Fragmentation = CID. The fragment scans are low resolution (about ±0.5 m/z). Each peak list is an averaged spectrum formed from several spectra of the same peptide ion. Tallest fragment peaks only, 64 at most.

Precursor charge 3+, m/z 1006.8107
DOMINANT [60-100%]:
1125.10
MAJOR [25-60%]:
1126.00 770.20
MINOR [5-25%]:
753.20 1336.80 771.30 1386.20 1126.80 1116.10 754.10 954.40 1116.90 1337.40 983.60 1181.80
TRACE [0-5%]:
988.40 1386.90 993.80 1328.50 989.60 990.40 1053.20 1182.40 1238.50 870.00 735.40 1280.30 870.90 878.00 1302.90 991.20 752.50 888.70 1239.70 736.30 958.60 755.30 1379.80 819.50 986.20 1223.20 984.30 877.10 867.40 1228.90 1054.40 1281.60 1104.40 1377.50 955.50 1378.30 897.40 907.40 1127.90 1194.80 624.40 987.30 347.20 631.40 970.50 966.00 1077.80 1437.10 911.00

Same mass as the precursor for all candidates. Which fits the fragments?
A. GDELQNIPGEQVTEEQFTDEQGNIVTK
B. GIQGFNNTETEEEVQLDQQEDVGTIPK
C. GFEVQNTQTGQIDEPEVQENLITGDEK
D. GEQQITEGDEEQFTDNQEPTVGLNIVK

Select A (GDELQNIPGEQVTEEQFTDEQGNIVTK).

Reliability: 0.99
Fragment assignments: 753.20 [b7-NH3], 754.10 [b7-NH3 isotope], 770.20 [b7], 771.30 [b7 isotope], 819.50 [y14++], 867.40 [b8], 870.00 [y15++], 983.60 [y17++], 1053.20 [b10], 1104.40 [y10], 1116.10 [y20-H2O++], 1125.10 [y20++], 1223.20 [b22++], 1238.50 [y22++], 1336.80 [b24++], 1386.20 [b25++]